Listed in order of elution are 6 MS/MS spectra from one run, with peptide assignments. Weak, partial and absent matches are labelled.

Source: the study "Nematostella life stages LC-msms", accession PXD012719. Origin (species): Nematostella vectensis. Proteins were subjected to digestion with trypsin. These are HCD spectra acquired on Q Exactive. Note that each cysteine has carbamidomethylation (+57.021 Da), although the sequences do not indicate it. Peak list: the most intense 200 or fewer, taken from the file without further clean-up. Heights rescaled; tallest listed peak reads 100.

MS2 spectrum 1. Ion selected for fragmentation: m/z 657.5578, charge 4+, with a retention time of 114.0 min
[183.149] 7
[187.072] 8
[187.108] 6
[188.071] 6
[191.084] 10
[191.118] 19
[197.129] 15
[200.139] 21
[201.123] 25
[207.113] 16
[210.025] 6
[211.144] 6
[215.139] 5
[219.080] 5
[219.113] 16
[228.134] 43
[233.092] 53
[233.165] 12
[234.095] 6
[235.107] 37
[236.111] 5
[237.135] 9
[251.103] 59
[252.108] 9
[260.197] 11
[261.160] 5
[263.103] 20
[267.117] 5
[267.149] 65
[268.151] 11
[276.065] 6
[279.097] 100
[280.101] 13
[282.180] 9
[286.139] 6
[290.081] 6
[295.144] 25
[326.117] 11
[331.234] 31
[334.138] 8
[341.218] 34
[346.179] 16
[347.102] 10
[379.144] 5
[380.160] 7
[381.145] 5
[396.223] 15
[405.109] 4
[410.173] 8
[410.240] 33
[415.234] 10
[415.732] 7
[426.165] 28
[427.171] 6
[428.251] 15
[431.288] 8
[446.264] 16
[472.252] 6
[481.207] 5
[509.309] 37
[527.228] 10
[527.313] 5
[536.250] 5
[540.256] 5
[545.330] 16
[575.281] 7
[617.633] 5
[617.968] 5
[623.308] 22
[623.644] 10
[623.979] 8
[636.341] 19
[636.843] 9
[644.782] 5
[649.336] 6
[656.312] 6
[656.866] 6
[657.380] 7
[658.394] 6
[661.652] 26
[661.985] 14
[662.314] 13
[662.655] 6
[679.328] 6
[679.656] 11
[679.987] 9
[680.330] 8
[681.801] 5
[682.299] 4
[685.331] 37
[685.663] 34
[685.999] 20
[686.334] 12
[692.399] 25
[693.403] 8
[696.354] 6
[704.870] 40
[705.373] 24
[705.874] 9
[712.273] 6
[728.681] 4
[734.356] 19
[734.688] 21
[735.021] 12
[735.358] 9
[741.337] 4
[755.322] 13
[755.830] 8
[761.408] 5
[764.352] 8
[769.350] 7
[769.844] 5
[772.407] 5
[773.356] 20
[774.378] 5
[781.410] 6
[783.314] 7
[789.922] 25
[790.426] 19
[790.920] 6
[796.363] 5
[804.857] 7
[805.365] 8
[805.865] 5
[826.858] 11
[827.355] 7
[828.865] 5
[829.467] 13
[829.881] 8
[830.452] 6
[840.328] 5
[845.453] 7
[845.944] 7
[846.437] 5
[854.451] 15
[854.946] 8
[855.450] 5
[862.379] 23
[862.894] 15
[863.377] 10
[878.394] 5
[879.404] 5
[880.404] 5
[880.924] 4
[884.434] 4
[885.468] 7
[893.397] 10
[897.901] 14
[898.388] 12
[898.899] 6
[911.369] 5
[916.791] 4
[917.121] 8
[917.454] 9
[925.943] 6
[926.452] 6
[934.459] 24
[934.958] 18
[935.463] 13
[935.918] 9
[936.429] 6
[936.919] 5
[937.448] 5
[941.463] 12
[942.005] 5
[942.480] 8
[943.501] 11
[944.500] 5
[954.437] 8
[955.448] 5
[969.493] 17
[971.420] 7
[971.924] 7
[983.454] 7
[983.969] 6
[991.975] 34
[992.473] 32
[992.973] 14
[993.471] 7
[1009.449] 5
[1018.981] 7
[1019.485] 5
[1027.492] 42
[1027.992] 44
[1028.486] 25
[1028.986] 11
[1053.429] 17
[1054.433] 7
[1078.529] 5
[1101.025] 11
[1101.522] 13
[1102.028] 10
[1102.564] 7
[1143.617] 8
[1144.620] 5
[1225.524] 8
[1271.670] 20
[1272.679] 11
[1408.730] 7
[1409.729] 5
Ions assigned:
187.072  int(AD)
191.118  int(FA-CO)
200.139  int(LN-CO)
201.123  int(SL)
219.113  int(FA)
228.134  int(LN)
235.107  int(DF-CO)
236.111  int(DF-CO) isotope
251.103  a2
252.108  int(NH)
260.197  y2
263.103  int(DF)
267.149  int(FF-CO)
268.151  int(FF-CO) isotope
276.065  int(DC)
279.097  b2
280.101  b2 isotope
286.139  int(VDA)
290.081  int(CE)
295.144  int(FF)
331.234  y3
334.138  int(FAD)
347.102  int(ADC)
405.109  int(DCE)
410.173  int(DFF)
415.234  y7++
415.732  y7++ isotope
426.165  b3
427.171  b3 isotope
428.251  y4-H2O
446.264  y4
472.252  y8++
481.207  int(DFFA)
527.313  y5-H2O
545.330  y5
623.308  y17+++
623.644  y17+++ isotope
623.979  y17+++ 2nd isotope
636.341  y12++
636.843  y12++ isotope
661.652  y18+++
661.985  y18+++ isotope
662.314  y18+++ 2nd isotope
685.331  y19+++
685.663  y19+++ isotope
685.999  y19+++ 2nd isotope
686.334  y19+++ 3rd isotope
692.399  y6
693.403  y6 isotope
696.354  y13-NH3++
704.870  y13++
705.373  y13++ isotope
705.874  y13++ 2nd isotope
734.356  y20+++
734.688  y20+++ isotope
735.021  y20+++ 2nd isotope
735.358  y20+++ 3rd isotope
761.408  y14++
781.410  y15-NH3++
789.922  y15++
790.426  y15++ isotope
854.451  y16++
854.946  y16++ isotope
855.450  y16++ 2nd isotope
925.943  y17-NH3++
926.452  y17-NH3++ isotope
934.459  y17++
934.958  y17++ isotope
935.463  y17++ 2nd isotope
943.501  y8
944.500  y8 isotope
983.454  y18-NH3++
991.975  y18++
992.473  y18++ isotope
992.973  y18++ 2nd isotope
993.471  y18++ 3rd isotope
1018.981  y19-NH3++
1019.485  y19-NH3++ isotope
1027.492  y19++
1027.992  y19++ isotope
1028.486  y19++ 2nd isotope
1028.986  y19++ 3rd isotope
1101.025  y20++
1101.522  y20++ isotope
1102.028  y20++ 2nd isotope
1143.617  y10
1144.620  y10 isotope
1271.670  y12
1272.679  y12 isotope
1408.730  y13
1409.729  y13 isotope
Putative IDs:
#1 YDFFADCEGLHGASLNHFVDALK isolated at M+1 (99%)
Bonds covered: 18 of 22
Source protein: phenylalanine 4-monooxygenase (NEMVEDRAFT_v1g237576, A7SX22)
Organism: Nematostella vectensis
Observed mass: 2626.202 Da (M+1 peak)

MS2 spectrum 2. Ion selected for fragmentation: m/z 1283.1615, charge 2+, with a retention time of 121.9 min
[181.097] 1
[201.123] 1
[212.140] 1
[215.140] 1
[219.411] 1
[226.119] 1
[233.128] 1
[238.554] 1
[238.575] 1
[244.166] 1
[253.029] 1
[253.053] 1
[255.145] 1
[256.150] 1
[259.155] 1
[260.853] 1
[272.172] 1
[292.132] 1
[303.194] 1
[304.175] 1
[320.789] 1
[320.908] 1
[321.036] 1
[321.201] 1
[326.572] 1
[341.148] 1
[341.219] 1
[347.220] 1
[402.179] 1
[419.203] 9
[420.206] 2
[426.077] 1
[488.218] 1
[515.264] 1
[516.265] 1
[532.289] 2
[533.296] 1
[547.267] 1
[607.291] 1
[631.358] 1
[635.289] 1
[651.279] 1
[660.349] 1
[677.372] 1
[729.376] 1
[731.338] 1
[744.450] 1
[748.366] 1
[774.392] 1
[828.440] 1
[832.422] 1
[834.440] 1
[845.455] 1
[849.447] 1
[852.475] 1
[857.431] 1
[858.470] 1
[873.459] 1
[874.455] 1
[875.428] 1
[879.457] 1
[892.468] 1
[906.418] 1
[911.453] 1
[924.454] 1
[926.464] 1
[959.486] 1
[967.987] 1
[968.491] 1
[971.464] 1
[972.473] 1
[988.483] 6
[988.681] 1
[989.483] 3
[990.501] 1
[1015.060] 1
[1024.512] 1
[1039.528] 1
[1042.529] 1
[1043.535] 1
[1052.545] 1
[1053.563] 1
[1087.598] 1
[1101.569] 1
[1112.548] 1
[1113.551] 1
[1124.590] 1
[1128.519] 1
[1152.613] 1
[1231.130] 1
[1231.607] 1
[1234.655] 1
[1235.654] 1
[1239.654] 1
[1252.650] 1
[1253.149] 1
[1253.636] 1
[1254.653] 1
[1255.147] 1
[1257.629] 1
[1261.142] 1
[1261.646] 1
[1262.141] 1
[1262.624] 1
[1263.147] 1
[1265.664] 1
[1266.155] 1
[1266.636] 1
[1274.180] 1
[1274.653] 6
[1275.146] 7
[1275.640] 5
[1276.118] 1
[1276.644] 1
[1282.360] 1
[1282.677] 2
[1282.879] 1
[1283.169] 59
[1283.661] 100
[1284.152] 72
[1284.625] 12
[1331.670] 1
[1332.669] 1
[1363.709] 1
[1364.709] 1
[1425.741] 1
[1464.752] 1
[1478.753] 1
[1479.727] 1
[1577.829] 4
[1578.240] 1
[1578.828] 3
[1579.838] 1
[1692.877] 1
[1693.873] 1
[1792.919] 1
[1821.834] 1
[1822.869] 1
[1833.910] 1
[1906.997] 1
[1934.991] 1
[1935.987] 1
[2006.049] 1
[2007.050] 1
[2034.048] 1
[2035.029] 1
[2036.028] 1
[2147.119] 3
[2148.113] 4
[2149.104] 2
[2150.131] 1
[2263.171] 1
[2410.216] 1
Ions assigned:
215.140  int(LT)
255.145  y2-NH3
256.150  y2-NH3 isotope
272.172  y2
304.175  b2
402.179  b3-NH3
419.203  b3
420.206  b3 isotope
515.264  y4-NH3
516.265  y4-NH3 isotope
532.289  y4
533.296  y4 isotope
547.267  b5
631.358  y5
660.349  b6
744.450  y6
774.392  b7
858.470  y7
873.459  b8
874.455  b8 isotope
911.453  b16++
959.486  b17-NH3++
967.987  b17++
968.491  b17++ isotope
971.464  b9-NH3
972.473  b9-NH3 isotope
988.483  b9
989.483  b9 isotope
1087.598  y9
1101.569  b10
1234.655  y10
1235.654  y10 isotope
1274.180  precursor-H2O++
1274.653  precursor-NH3++
1275.146  precursor-NH3++ isotope
1275.640  precursor-NH3++ 2nd isotope
1283.169  precursor++
1283.661  precursor++ isotope
1284.152  precursor++ 2nd isotope
1331.670  b12
1332.669  b12 isotope
1363.709  y11
1364.709  y11 isotope
1464.752  y12
1478.753  b13
1577.829  y13
1578.828  y13 isotope
1579.838  y13 2nd isotope
1692.877  y14
1693.873  y14 isotope
1934.991  b17
1935.987  b17 isotope
2006.049  a18
2007.050  a18 isotope
2034.048  b18
2147.119  y19
2148.113  y19 isotope
2149.104  y19 2nd isotope
Putative IDs:
#1 RFDGALNVDLTEFQTNLVPYPR (99%)
Bonds covered: 16 of 21
Observed mass: 2564.308 Da

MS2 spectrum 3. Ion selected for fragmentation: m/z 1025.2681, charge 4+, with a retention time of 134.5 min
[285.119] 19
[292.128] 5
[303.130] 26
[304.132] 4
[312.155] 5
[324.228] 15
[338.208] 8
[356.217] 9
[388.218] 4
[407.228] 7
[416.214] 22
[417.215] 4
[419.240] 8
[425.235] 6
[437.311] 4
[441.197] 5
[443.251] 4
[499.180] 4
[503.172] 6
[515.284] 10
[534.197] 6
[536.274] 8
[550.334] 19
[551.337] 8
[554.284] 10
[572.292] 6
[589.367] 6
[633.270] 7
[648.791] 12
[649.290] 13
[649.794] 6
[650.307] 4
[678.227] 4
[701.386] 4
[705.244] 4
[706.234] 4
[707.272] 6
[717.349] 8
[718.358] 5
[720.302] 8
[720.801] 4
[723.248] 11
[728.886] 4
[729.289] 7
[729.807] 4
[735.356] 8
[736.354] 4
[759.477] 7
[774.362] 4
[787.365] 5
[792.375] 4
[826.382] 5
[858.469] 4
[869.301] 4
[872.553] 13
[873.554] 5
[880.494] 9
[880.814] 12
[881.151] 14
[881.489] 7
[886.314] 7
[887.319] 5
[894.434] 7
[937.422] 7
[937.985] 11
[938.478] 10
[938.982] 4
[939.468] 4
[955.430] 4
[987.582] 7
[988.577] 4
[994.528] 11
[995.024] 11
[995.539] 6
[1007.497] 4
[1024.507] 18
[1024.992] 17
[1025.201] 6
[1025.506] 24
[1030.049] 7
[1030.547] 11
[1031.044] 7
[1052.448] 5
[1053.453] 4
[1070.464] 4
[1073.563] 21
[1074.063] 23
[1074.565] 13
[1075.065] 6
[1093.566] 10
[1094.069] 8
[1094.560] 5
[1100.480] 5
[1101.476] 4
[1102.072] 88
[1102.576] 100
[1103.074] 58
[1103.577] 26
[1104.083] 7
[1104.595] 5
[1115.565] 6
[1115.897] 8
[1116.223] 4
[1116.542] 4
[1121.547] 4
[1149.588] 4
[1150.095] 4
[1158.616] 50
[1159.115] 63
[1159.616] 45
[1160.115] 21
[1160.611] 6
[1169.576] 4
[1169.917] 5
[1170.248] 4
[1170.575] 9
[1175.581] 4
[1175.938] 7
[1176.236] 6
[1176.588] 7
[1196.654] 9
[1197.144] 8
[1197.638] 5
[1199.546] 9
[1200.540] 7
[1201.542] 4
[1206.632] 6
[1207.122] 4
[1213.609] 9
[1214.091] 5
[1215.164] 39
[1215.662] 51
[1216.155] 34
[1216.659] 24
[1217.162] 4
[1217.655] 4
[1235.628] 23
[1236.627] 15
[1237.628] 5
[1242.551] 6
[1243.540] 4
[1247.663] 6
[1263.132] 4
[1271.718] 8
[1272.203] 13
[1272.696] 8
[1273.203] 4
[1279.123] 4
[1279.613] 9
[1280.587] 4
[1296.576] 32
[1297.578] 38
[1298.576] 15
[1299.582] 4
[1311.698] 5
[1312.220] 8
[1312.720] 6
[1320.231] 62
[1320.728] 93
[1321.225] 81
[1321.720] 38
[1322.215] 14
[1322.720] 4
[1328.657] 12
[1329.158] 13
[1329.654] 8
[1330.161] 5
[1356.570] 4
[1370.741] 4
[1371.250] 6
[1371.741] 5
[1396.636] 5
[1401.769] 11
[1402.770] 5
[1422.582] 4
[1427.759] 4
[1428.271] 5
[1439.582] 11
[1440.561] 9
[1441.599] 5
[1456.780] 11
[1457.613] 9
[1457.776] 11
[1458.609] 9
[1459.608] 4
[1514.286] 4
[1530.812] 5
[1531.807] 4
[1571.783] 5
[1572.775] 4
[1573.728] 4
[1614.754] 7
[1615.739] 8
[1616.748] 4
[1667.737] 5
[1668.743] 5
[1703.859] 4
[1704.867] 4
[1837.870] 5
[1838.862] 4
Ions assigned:
324.228  int(PII)
338.208  b3-H2O
356.217  b3
425.235  b4-H2O
437.311  int(PIII)
443.251  b4
499.180  int(YGYD)
554.284  b5-H2O
572.292  b5
589.367  y5
701.386  y13++
717.349  b6-H2O
718.358  b6-H2O isotope
735.356  b6
736.354  b6 isotope
759.477  y7
774.362  b7-H2O
792.375  b7
872.553  y8
873.554  y8 isotope
880.494  y25+++
937.422  b8-H2O
937.985  y17++
955.430  b8
987.582  y9
988.577  y9 isotope
994.528  y18++
995.024  y18++ isotope
1030.049  y19++
1030.547  y19++ isotope
1031.044  y19++ 2nd isotope
1052.448  b9-H2O
1053.453  b9-H2O isotope
1070.464  b9
1073.563  y20++
1074.063  y20++ isotope
1074.565  y20++ 2nd isotope
1075.065  y20++ 3rd isotope
1093.566  y21-NH3++
1094.069  y21-NH3++ isotope
1102.072  y21++
1102.576  y21++ isotope
1103.074  y21++ 2nd isotope
1103.577  y21++ 3rd isotope
1149.588  y22-H2O++
1150.095  y22-H2O++ isotope
1158.616  y22++
1159.115  y22++ isotope
1159.616  y22++ 2nd isotope
1160.115  y22++ 3rd isotope
1175.581  y33+++
1206.632  y23-NH3++
1215.164  y23++
1215.662  y23++ isotope
1216.155  y23++ 2nd isotope
1216.659  y23++ 3rd isotope
1271.718  y24++
1311.698  y25-NH3++
1320.231  y25++
1320.728  y25++ isotope
1321.225  y25++ 2nd isotope
1321.720  y25++ 3rd isotope
1356.570  b12
1370.741  y26++
1371.250  y26++ isotope
1371.741  y26++ 2nd isotope
1401.769  y13
1402.770  y13 isotope
1427.759  y27++
1428.271  y27++ isotope
1439.582  b13-H2O
1440.561  b13-NH3
1457.613  b13
1458.609  b13 isotope
1459.608  b13 2nd isotope
1530.812  y14
1531.807  y14 isotope
1667.737  b15
1668.743  b15 isotope
Putative IDs:
#1 ELLSEYGYDGDNTPIIIGSALCALEGKNDDLGINSIKK isolated at M+2 (98%)
Bonds covered: 24 of 37
Source protein: Elongation factor Tu (NEMVEDRAFT_v1g229673, A7S8T2)
Organism: Nematostella vectensis
Observed mass: 4097.043 Da (M+2 peak)

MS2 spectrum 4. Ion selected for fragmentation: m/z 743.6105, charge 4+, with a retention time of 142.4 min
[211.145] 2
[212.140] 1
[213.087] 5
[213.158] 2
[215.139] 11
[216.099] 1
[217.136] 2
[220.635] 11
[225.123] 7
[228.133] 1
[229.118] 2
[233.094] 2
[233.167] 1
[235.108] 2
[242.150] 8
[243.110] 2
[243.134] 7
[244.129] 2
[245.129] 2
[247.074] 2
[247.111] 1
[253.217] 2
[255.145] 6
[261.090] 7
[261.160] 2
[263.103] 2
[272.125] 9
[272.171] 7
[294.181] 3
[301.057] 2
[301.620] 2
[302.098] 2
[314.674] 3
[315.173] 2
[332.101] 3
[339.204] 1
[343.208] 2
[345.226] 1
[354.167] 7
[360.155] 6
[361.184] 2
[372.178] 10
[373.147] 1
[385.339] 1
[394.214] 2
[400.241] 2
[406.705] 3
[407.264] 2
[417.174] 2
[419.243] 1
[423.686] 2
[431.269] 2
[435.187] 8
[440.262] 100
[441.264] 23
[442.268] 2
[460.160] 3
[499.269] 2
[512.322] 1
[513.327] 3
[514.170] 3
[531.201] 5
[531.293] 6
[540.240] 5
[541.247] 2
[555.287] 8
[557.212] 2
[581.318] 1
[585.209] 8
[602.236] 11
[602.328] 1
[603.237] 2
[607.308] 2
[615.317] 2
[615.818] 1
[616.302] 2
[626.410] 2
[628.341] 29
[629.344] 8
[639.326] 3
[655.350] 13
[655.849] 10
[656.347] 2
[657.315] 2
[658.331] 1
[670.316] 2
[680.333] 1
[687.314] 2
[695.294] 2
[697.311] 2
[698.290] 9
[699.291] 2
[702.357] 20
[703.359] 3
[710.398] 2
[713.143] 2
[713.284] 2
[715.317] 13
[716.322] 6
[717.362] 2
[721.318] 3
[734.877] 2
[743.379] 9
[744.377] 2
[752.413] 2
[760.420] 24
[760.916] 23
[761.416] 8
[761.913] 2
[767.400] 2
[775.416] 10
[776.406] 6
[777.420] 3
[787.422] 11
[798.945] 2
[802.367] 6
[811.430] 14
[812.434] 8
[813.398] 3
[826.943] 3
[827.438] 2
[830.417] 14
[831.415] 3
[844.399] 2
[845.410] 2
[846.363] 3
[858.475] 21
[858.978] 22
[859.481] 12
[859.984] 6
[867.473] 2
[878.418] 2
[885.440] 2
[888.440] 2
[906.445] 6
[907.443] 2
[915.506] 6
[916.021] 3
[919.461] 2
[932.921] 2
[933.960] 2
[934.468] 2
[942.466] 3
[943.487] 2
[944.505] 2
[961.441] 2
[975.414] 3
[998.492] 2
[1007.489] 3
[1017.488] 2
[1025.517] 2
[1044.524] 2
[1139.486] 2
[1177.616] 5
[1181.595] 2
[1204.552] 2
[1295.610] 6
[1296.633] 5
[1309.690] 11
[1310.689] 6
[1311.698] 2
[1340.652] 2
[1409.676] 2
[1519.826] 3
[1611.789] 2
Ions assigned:
213.087  int(DP)
215.139  int(EL-CO)
217.136  int(IM-CO)
220.635  y4++
225.123  int(EL-H2O)
229.118  int(LD)
233.094  int(ME-CO)
233.167  int(FL-CO)
235.108  int(SF)
242.150  int(LQ)
243.110  int(NQ)
243.134  int(EL)
245.129  int(IM)
255.145  y2-NH3
261.090  int(ME)
261.160  int(FL)
263.103  int(FD)
272.171  y2
302.098  int(DDA)
332.101  b3
343.208  y3
360.155  int(FDP)
406.705  y7-H2O++
440.262  y4
441.264  y4 isotope
442.268  y4 2nd isotope
460.160  b4
514.170  b5-NH3
531.201  b5
555.287  y5
585.209  b6-NH3
602.236  b6
603.237  b6 isotope
697.311  b7-H2O
698.290  b7-NH3
699.291  b7-NH3 isotope
702.357  y6
703.359  y6 isotope
715.317  b7
716.322  b7 isotope
734.877  y12++
813.398  y7-NH3
826.943  y14++
827.438  y14++ isotope
830.417  y7
831.415  y7 isotope
846.363  b8
943.487  y8
975.414  b9
1177.616  y10
1340.652  y11
Putative IDs:
#1 CGNQAAIMELDDALKYSFLQFDPAPR isolated at M+1 (99%)
Bonds covered: 18 of 25
Source protein: Serine/threonine-protein phosphatase (NEMVEDRAFT_v1g195622, A7T2Q5)
Organism: Nematostella vectensis
Observed mass: 2970.413 Da (M+1 peak)

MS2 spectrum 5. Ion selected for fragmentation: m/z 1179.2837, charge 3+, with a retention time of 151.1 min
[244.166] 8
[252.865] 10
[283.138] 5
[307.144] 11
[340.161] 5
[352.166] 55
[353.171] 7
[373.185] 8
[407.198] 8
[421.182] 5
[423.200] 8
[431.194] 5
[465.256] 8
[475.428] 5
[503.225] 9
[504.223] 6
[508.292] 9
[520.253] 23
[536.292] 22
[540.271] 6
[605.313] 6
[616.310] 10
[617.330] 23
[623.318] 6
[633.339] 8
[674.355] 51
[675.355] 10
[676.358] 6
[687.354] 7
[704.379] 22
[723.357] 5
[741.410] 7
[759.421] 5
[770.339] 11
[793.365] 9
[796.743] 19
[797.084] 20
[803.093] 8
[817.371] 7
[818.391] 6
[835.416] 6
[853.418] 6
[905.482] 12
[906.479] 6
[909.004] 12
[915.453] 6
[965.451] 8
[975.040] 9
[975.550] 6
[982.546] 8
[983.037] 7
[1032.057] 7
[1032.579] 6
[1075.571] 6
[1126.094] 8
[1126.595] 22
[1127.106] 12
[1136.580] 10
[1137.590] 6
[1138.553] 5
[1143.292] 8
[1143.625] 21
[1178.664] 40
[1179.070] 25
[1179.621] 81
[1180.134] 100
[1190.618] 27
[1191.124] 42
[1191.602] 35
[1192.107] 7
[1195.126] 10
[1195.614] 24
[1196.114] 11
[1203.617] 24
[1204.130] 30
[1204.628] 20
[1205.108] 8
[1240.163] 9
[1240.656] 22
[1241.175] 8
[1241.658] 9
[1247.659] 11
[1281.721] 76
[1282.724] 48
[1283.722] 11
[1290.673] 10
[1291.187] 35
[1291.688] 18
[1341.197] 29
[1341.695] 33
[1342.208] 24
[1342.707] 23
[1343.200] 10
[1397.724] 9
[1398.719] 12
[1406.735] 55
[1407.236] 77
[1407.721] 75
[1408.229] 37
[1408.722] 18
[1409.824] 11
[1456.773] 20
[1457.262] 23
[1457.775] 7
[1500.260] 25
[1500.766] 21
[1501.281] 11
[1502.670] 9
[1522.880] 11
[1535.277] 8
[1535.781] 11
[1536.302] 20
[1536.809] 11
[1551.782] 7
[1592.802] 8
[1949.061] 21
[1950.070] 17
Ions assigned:
352.166  b3
353.171  b3 isotope
407.198  y3
465.256  b4
508.292  a5
536.292  b5
605.313  b6-H2O
617.330  y5
623.318  b6
674.355  y6
675.355  y6 isotope
676.358  y6 2nd isotope
704.379  b7-H2O
835.416  b8-H2O
853.418  b8
975.040  y18++
1032.057  y19++
1075.571  y20++
1126.094  y21++
1126.595  y21++ isotope
1127.106  y21++ 2nd isotope
1136.580  b11-H2O
1137.590  b11-H2O isotope
1190.618  y22++
1191.124  y22++ isotope
1240.163  y23++
1240.656  y23++ isotope
1281.721  y12
1282.724  y12 isotope
1283.722  y12 2nd isotope
1290.673  y24++
1341.197  y25++
1341.695  y25++ isotope
1342.208  y25++ 2nd isotope
1342.707  y25++ 3rd isotope
1397.724  y26-H2O++
1406.735  y26++
1407.236  y26++ isotope
1409.824  y13
1522.880  y14
1535.277  y29++
1535.781  y29++ isotope
1949.061  y18
1950.070  y18 isotope
Putative IDs:
#1 GFFIASVMTTVETSNPEAELKPGLNLLGPIMEK isolated at M+2 (99%)
Bonds covered: 19 of 32
Source protein: Rab GDP dissociation inhibitor (NEMVEDRAFT_v1g163393, A7RW44)
Organism: Nematostella vectensis
Observed mass: 3534.829 Da (M+2 peak)

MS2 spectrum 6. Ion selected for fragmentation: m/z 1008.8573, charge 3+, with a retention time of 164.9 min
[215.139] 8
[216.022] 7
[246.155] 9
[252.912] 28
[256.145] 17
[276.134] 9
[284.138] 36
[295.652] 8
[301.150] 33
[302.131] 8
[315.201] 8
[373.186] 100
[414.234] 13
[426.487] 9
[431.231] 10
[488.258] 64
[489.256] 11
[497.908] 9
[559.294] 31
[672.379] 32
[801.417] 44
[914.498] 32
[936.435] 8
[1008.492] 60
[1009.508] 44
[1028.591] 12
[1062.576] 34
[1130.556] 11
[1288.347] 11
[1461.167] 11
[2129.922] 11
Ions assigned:
246.155  y2
301.150  int(SAAA)
302.131  int(TAE)
414.234  b5
431.231  y4
488.258  y5
559.294  y6
672.379  y7
801.417  y8
914.498  y9
Putative IDs:
#1 ISAAAPVYQAAVM[+15.9949]EYLTAEILELAGNAAR isolated at M+2 (80%)
#2 ISAAAP[+15.9949]VYQAAVMEYLTAEILELAGNAAR isolated at M+2 (10%)
These differ only in where the modification sits.
Source protein: Macro domain-containing protein (NEMVEDRAFT_v1g201589, A7RST0)
Organism: Nematostella vectensis
Observed mass: 3023.550 Da (M+2 peak)